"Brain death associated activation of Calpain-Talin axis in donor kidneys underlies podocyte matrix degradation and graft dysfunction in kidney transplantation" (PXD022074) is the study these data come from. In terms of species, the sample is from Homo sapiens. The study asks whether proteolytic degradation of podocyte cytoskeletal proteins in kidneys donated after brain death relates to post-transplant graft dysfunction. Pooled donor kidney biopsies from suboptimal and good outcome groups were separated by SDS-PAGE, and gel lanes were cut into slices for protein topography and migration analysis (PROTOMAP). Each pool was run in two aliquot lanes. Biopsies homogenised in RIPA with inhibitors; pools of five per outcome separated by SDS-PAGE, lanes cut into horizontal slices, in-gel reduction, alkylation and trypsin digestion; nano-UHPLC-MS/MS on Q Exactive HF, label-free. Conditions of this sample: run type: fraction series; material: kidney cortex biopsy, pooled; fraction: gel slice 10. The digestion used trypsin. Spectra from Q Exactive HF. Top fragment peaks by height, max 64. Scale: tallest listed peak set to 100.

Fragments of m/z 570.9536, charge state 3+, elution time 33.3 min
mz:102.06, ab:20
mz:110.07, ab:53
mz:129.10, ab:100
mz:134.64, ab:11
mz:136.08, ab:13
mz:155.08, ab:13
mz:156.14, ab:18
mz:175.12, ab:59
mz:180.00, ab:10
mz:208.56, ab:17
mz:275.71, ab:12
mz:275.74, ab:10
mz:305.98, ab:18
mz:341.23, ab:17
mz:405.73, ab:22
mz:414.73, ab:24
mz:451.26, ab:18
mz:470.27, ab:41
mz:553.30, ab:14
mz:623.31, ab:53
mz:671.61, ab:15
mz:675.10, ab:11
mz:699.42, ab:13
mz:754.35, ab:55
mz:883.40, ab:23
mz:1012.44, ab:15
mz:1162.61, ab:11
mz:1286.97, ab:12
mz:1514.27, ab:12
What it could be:
1. RAIETKEEMGDYIR - 99%
Modifications: none | Theoretical neutral mass: 1709.8407 Da | Error: -1.0 ppm | Bond coverage: 8 of 13 | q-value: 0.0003 | From protein: Coiled-coil domain-containing protein 93 (CCDC93, Q567U6) | Organism: Homo sapiens | Order not shown by the fragments: R1-I3, T5-K6, G10-D11, Y12-I13
Matched peaks: 102.06 Imm-E, 136.08 Imm-Y, 175.12 y1, 341.23 b3, 405.73 b7-H2O(2+), 414.73 b7(2+), 451.26 y3, 470.27 b4, 553.30 b5-H2O, 623.31 y5, 699.42 b6, 754.35 y6, 883.40 y7, 1012.44 y8